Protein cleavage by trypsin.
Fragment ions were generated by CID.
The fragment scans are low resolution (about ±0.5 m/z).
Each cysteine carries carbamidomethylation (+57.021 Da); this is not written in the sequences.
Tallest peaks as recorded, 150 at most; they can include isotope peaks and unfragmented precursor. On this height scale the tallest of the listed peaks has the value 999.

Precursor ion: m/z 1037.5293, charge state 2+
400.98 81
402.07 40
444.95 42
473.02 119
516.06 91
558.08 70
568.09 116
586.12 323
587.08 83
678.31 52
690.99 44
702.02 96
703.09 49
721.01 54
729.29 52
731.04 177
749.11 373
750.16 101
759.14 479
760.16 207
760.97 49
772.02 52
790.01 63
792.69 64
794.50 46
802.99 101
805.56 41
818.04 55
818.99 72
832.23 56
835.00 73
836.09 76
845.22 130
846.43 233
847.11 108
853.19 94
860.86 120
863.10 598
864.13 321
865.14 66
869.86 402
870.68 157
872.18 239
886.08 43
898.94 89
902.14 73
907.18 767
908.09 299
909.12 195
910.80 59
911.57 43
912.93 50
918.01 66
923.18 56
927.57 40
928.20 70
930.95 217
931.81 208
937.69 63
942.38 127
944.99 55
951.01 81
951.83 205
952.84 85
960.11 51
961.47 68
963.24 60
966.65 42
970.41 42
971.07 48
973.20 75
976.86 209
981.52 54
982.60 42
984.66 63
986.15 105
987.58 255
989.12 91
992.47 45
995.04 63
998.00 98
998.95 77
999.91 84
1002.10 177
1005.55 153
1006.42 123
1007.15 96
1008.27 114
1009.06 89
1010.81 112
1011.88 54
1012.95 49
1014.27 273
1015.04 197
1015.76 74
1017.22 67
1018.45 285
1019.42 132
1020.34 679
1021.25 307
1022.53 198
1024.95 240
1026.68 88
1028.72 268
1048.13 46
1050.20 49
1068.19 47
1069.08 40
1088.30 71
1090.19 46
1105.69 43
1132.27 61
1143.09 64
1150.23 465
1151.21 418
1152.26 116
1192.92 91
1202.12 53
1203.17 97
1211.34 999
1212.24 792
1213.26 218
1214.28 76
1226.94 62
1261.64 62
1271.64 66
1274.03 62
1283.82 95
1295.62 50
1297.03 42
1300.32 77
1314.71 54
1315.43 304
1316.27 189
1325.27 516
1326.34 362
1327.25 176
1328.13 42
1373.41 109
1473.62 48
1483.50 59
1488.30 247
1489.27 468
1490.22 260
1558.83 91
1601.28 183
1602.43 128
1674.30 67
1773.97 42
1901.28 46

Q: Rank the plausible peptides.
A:
- ATYHLYNPQNIGWDLLR - 99%

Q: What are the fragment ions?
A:
y3 400.98
a4 444.95
b4 473.02
y4 516.06
a5 558.08
b5-H2O 568.09
b5 586.12
b5+i 587.08
y5 702.02
y5+i 703.09
a6 721.01
b6-H2O 731.04
b6 749.11
b6+i 750.16
y6 759.14
y6+i 760.16
b7-H2O 845.22
b7 863.10
b7+i 864.13
y14(2+) 869.86
y7 872.18
b8 960.11
y8 986.15
y16(2+) 1002.10
b9 1088.30
y10 1211.34
y10+i 1212.24
b11 1315.43
b11+i 1316.27
y11 1325.27
y11+i 1326.34
y12 1488.30

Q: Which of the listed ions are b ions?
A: b4, b5, b6, b7, b8, b9 and b11.

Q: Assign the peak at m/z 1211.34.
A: Ion y10 is the peak at m/z 1211.34: the last 10 residues (PQNIGWDLLR), charge 1+.

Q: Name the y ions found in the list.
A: y3, y4, y5, y6, y7, y8, y10, y11, y12, y14 and y16.

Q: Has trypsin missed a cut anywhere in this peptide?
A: Count: 0.